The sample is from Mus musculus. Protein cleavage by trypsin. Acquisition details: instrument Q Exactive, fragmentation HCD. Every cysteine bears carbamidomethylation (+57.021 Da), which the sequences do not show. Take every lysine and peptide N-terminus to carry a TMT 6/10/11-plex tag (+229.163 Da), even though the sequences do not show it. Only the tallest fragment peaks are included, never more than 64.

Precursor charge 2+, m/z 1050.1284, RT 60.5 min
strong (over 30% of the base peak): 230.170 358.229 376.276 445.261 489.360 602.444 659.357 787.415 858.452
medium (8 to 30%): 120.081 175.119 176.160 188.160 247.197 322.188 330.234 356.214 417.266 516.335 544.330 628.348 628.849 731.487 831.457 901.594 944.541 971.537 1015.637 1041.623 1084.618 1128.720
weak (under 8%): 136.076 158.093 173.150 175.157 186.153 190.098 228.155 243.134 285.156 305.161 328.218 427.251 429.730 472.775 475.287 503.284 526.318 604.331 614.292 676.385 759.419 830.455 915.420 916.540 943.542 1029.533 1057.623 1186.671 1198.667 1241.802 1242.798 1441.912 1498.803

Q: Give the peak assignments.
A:
376.276: y1+ +K
489.360: y2+ +L
602.444: y3+ +L
731.487: y4+ +E
901.594: y6+ +GL
1015.637: y7+ +N
1128.720: y8+ +L
1241.802: y9+ +L
358.229: b1+ +Q
445.261: b2+ +S
544.330: b3+ +V
659.357: b4+ +D
787.415: b5+ +Q
858.452: b6+ +A
971.537: b7+ +L
1084.618: b8+ +L
1198.667: b9+ +N
427.251: b2-H2O+
526.318: b3-H2O+
330.234: a1+
417.266: a2+
516.335: a3+
759.419: a5+
830.455: a6+
943.542: a7+
1041.623: precursor-NH3++
243.134: internal LE
285.156: internal LNG
230.170: tag ion
1242.798: y9+ isotope

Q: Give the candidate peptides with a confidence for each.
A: QSVDQALLNGLELLK
Estimated probability: 99%

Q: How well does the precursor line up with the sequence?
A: That is an error of +0.9 ppm, since the calculated m/z is 1050.1275.

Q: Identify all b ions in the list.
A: b1, b2, b3, b4, b5, b6, b7, b8 and b9.